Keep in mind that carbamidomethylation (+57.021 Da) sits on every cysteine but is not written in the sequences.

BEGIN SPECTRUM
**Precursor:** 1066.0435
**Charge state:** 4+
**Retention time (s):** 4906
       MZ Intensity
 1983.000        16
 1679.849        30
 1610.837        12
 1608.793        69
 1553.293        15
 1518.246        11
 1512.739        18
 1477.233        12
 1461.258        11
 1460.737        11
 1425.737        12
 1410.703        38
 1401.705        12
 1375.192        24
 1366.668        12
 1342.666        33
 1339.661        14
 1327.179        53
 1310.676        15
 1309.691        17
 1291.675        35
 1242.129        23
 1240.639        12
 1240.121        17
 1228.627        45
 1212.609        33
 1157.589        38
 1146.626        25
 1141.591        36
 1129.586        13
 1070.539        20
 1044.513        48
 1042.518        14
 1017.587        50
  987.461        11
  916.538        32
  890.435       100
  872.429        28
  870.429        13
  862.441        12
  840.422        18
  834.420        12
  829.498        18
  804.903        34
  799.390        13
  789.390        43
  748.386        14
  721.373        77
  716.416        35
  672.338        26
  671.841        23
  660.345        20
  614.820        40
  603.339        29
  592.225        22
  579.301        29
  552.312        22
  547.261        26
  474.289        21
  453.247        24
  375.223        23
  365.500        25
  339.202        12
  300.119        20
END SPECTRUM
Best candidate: FRQDIETPGLANVAATVMNLHGFVAPSDYETSLIEVVEK
Estimated confidence: confident
PTMs: none | Molecular formula: C190H298N48O61S | Explained intensity: 81% | Measured neutral mass: 4260.145 Da
Fragment ions:
y3 375.223
y4 474.289
y5 603.339
y6 716.416
y7 829.498
y8 916.538
y9 1017.587
y10 1146.626
y11 1309.691
y14 1608.793
y14^2+ 804.903
y15 1679.849
y15^2+ 840.422
y18 1983.000
y24^2+ 1339.661
y25^2+ 1375.192
y26^2+ 1410.703
b4 547.261
b5 660.345
b6 789.390
b7 890.435
b9 1044.513
b10 1157.589
b10^2+ 579.301
b11 1228.627
b11^2+ 614.820
b12 1342.666
b12^2+ 671.841
b13^2+ 721.373
b23^2+ 1242.129
b24^2+ 1291.675
b25^2+ 1327.179
y10-NH3 1129.586
y25-NH3^2+ 1366.668
y26-H2O^2+ 1401.705
b7-H2O 872.429
b14-NH3^2+ 748.386
b16-NH3^2+ 834.420
a7 862.441
internal-PSD 300.119
internal-PGLA 339.202
internal-PGLAN 453.247
internal-PGLANV 552.312
internal-PSDYE 592.225
b12^2+ isotope 672.338

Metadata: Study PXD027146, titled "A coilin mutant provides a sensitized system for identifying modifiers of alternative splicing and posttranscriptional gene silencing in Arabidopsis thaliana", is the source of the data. The sample material stems from Arabidopsis thaliana. Proteins were cut into peptides with trypsin. Instrument used: Q Exactive. Fragmentation used: HCD.